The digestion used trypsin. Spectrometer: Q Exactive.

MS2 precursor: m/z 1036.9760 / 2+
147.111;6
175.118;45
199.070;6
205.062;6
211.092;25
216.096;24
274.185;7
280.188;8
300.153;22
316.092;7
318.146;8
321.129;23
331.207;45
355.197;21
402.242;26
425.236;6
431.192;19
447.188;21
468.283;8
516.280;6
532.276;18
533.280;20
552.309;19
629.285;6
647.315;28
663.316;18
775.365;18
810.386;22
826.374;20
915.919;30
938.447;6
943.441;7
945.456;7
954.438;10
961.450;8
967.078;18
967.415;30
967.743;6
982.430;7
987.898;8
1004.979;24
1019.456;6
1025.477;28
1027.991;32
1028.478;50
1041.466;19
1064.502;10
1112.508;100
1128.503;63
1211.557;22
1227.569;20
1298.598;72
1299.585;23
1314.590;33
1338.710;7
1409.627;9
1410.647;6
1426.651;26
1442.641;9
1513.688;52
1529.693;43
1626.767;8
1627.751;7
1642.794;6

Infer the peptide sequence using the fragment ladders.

From precursor m/z 1036.9760 and charge 2+, the neutral mass comes to 2071.937 Da.

y series, read from the C-terminus, starting from water plus a proton (19.018):
y1 175.118: +156.100 = R
y2 274.185: +99.067 = V
y3 331.207: +57.022 = G
y4 402.242: +71.035 = A
y5 533.280: +131.038 = M
y7 810.386: +277.106 = a gap consistent with N + Y
y8 938.447: +128.061 = Q
y9 1025.477: +87.030 = S
y10 1112.508: +87.031 = S
y11 1211.557: +99.049 = V
y12 1298.598: +87.041 = S
y14 1513.688: +215.090 = a gap consistent with N + T, or Q + S
y15 1626.767: +113.079 = L/I
Last y ion to MH+: 446.18 = a gap of unknown composition

The b-ion series, read from the N-terminus, with a start of 1.007 (one proton):
b 300.153: +299.146 = a gap consistent with L/I + W
b 447.188: +147.035 = M(+15.99)
b 775.365: +328.177 = a gap of unknown composition
b 961.450: +186.085 = a gap consistent with W, or S + V
b 1426.651: +465.201 = a gap of unknown composition

Between the cleavages of b 1426.651 and y 810.386, by the precursor mass: 163.08 = Y
Between the cleavages of b 1426.651 and y 533.280, by the precursor mass: 114.02 = N

That gives [299.146 Da]M[Oxidation]L[215.090 Da]SVSSQYNMAGVR; these steps do not settle the rest. L is written for L/I.

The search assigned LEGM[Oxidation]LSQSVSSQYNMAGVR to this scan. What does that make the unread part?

LEG weighs 299.148, for the gap of 299.146.
SQ weighs 215.091, for the gap of 215.090.
Total: 2071.967 Da calculated, 2071.937 Da from the precursor.

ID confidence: very likely, 90%
Peaks accounted for: 175.118 is y1; 205.062 is int. GM[Oxidation]; 216.096 is int. SQ; 274.185 is y2; 300.153 is b3; 318.146 is int. GM[Oxidation]L; 331.207 is y3; 402.242 is y4; 447.188 is b4; 533.280 is y5; 629.285 is b6-H2O; 775.365 is b7; 810.386 is y7; 915.919 is y17++; 938.447 is y8; 943.441 is b9-H2O; 961.450 is b9; 1004.979 is parent-CH4SO++; 1025.477 is y9; 1027.991 is parent-H2O++; 1028.478 is parent-NH3++; 1112.508 is y10; 1211.557 is y11; 1298.598 is y12; 1409.627 is b13-NH3; 1426.651 is b13; 1513.688 is y14; 1626.767 is y15